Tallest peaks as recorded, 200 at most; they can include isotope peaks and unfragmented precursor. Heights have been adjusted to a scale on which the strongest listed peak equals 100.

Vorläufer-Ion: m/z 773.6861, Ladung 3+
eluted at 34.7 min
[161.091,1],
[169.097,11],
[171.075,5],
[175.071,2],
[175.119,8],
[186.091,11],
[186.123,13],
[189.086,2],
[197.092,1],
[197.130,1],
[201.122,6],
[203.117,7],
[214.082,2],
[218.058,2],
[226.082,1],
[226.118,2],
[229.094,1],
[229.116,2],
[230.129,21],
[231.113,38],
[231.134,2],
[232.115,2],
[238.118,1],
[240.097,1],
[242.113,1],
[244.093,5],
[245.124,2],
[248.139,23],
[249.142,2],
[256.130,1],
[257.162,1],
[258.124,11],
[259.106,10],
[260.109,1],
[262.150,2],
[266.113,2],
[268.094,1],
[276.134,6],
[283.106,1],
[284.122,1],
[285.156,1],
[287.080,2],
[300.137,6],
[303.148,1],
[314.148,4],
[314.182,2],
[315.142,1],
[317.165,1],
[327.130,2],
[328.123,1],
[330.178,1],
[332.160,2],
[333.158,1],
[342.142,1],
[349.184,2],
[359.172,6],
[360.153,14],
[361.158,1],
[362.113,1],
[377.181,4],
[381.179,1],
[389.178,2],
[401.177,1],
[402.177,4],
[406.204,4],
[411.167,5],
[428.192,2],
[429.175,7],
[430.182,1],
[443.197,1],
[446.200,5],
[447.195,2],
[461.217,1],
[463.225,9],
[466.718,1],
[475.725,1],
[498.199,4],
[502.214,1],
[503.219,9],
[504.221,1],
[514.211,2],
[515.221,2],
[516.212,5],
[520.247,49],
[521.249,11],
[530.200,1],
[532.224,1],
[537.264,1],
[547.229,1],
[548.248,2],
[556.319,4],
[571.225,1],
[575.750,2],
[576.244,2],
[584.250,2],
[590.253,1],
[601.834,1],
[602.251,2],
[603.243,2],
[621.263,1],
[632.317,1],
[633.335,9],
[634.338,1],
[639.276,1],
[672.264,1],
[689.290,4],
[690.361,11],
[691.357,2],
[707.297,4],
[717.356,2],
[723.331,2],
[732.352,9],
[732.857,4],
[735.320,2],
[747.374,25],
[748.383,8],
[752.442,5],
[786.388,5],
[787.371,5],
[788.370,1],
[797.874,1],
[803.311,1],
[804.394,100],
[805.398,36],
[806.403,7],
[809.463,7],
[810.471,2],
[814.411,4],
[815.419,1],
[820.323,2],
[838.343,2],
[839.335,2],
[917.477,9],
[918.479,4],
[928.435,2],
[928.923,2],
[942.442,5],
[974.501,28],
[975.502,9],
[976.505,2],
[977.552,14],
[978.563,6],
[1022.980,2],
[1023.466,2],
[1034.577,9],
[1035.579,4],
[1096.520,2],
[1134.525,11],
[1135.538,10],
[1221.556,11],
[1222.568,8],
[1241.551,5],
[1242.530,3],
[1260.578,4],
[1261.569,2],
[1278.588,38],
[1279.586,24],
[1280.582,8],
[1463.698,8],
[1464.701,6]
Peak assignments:
175.119  y1
262.150  y2
349.184  y3
406.204  y4
463.225  y5
520.247  y6
633.335  y7
317.165  y7 2+
747.374  y9
804.394  y10
917.477  y11
974.501  y12
1134.525  y13
1221.556  y14
1278.588  y15
1463.698  y16
732.352  y16 2+
797.874  y17 2+
276.134  b2
377.181  b3
928.923  b19 2+
245.124  y2-NH3
332.160  y3-NH3
389.178  y4-NH3
503.219  y6-NH3
786.388  y10-H2O
787.371  y10-NH3
1260.578  y15-H2O
258.124  b2-H2O
259.106  b2-NH3
359.172  b3-H2O
360.153  b3-NH3
446.200  b4-H2O
707.297  b7-H2O
838.343  b8-H2O
1023.466  b9-H2O
248.139  a2
161.091  int(TS-CO)
171.075  int(TS-H2O)
175.071  int(SS)
189.086  int(TS)
218.058  int(C(cam)G)
285.156  int(GIGG)
330.178  int(K(cam)GS)
362.113  int(GSC(cam)G)
461.217  int(SMK(cam)G)
249.142  a2 M+1
260.109  b2-NH3 M+1
361.158  b3-NH3 M+1
504.221  y6-NH3 M+1
521.249  y6 M+1
634.338  y7 M+1
732.857  y16 2+ M+1
748.383  y9 M+1
788.370  y10-NH3 M+1
805.398  y10 M+1
806.403  y10 M+2
918.479  y11 M+1
975.502  y12 M+1
976.505  y12 M+2
1135.538  y13 M+1
1222.568  y14 M+1
1279.586  y15 M+1
1280.582  y15 M+2
1464.701  y16 M+1
Sequences that fit:
  QFTSSSSMK(cam)GSC(cam)GIGGGIGGGSSR 90%
Mass error: -0.6 ppm
Bond coverage: 18 of 23
Observed mass: 2318.036 Da

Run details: The sample is from Homo sapiens. The study examines how intrinsic aging and photoaging change the proteomic composition of the human dermal extracellular matrix. Skin from six donors in two groups (likely young and aged) was sampled at the hip, the inner arm (sun-protected) and the forearm (sun-exposed). Each sample was split into sequential cellular, soluble ECM and insoluble ECM fractions, which were analysed separately. Conditions of this sample: material: skin, forearm (sun-exposed). Digestion: trypsin. The spectra were recorded on LTQ Orbitrap Velos.